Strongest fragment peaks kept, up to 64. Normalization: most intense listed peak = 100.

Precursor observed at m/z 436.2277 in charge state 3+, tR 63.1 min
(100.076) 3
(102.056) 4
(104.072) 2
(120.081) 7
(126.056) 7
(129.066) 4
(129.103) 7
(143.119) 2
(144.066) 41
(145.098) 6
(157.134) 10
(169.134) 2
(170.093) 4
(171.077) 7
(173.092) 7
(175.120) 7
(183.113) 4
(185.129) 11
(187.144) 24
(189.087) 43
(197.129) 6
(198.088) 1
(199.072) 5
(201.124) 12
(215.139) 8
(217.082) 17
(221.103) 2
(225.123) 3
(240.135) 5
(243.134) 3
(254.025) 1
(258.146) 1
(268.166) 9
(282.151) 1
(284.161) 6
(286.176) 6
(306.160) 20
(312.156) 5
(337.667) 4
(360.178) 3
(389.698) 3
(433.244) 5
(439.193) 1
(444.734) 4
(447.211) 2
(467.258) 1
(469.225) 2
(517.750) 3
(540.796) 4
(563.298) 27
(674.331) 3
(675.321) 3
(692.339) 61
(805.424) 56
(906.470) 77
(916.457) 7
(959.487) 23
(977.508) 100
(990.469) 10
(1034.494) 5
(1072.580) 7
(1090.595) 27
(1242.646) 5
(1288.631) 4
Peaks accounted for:
  175.120 y1 +R
  306.160 y2 +M
  563.298 y4 +KE
  282.151 y4++
  692.339 y5 +E
  805.424 y6 +I
  906.470 y7 +T
  977.508 y8 +A
  1090.595 y9 +I
  217.082 b2 +DT
  674.331 y5-H2O
  337.667 y5-H2O++
  444.734 y7-H2O++
  1072.580 y9-H2O
  199.072 b2-H2O
  312.156 b3-H2O
  189.087 a2
  145.098 internal AT-CO
  157.134 internal IA-CO
  173.092 internal AT
  185.129 internal IA
  187.144 internal TI-CO
  197.129 internal TI-H2O
  215.139 internal TI
  225.123 internal IE-H2O
  240.135 internal EK-H2O
  243.134 internal IE
  258.146 internal EK
  268.166 internal TIA-H2O
  286.176 internal TIA
  102.056 imm. E
Top candidate: DTIATIEKEMR
Certainty: secure
Modifications: none
Molecular formula: C54H95N15O20S
Precursor mass error: +1.1 ppm
Share of listed intensity explained: 75%
Bond coverage: 8 of 10
Protein's organism: Homo sapiens
Order not fixed by the main ion series: D1-T2, K8-E9

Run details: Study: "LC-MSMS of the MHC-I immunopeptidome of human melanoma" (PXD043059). The sample under study is from Homo sapiens. Conditions of this sample: extract: MHC class I immunoprecipitated peptides. Prep note: protease digestion skipped. For these measurements the instrument was orbitrap.